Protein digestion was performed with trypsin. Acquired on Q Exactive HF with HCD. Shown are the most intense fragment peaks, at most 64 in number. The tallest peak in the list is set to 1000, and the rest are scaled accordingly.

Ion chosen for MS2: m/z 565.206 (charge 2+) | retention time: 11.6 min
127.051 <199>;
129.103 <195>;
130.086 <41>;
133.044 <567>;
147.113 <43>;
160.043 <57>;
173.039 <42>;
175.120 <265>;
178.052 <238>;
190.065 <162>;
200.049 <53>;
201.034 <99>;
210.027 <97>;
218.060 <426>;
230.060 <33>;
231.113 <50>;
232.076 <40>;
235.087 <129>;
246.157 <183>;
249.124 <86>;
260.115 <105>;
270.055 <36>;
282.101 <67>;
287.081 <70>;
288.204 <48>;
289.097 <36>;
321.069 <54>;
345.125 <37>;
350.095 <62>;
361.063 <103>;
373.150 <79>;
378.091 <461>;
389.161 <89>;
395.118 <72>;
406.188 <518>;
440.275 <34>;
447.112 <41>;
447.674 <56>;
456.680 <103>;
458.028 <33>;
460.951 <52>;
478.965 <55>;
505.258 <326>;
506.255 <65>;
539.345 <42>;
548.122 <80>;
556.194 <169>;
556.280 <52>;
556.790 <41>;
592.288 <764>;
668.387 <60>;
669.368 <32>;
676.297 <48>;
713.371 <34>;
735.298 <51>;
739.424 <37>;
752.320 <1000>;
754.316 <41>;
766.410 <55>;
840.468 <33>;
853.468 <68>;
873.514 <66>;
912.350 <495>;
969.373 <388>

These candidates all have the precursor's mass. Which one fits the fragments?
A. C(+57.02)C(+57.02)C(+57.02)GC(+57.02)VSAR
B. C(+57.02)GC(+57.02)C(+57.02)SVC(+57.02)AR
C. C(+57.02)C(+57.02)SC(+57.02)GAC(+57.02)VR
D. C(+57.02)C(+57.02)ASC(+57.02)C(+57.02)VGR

B, peptide C(+57.02)GC(+57.02)C(+57.02)SVC(+57.02)AR. The b and y ions that match come to 5 for A, 11 for B, 4 for C and 3 for D.

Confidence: 99%
Assigned peaks: a1 133.04, y1 175.12, a2 190.07, b2-H2O 200.05, b2 218.06, C(+57.02)A internal 232.08, y2 246.16, C(+57.02)C(+57.02) internal 321.07, a3 350.10, b3 378.09, y3-NH3 389.16, y3 406.19, y7-H2O²⁺ 447.67, y7²⁺ 456.68, y4 505.26, y5 592.29, y6-NH3 735.30, y6 752.32, y7 912.35, y8 969.37